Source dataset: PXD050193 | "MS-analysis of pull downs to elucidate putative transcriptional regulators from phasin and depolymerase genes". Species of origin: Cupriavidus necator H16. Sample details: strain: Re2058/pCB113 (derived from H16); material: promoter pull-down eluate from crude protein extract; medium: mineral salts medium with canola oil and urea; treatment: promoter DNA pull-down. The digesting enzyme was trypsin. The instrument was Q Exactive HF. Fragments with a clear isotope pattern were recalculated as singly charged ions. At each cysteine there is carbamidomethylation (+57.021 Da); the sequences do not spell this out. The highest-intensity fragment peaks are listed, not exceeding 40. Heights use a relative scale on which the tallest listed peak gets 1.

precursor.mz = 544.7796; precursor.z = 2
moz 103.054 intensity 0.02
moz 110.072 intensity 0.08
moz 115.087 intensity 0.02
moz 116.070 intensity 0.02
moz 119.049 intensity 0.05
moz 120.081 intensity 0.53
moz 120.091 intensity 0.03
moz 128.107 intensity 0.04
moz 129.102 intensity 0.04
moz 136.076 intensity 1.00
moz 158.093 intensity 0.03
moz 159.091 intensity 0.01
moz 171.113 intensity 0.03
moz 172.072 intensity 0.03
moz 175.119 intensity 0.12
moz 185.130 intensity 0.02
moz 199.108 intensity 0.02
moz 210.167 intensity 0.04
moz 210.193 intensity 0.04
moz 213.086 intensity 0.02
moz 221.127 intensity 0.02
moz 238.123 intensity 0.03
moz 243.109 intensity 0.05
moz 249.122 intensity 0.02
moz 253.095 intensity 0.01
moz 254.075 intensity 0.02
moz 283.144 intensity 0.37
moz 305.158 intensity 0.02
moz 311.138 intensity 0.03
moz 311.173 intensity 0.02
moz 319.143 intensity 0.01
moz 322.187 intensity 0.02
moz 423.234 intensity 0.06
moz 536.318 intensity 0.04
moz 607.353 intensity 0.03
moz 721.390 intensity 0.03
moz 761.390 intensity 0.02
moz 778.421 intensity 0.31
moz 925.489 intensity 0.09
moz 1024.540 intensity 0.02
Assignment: YFGNAITFR (prob. 99%)
Chemical formula: C52H73N13O13
Calculated monoisotopic mass: 1087.5451 Da
Precursor error: -0.4 ppm
Backbone bonds with an ion: 8 of 8
Protein: Acyl-CoA synthetase (AMP-forming)/AMP-acid ligase II (H16_A2794, Q0K7Z8)
Protein's organism: Cupriavidus necator
Precursor neutral mass: 1087.545 Da
Peak identities: immonium F (120.081) | immonium Y (136.076) | y1-NH3 (158.093) | internal-GN (172.072) | y1 (175.119) | internal-AI (185.130) | internal-TF-CO (221.127) | internal-GNA (243.109) | internal-TF (249.122) | a2 (283.144) | y2-NH3 (305.158) | b2 (311.138) | y2 (322.187) | y3 (423.234) | y4 (536.318) | y5 (607.353) | y6 (721.390) | y7-NH3 (761.390) | y7 (778.421) | y8 (925.489)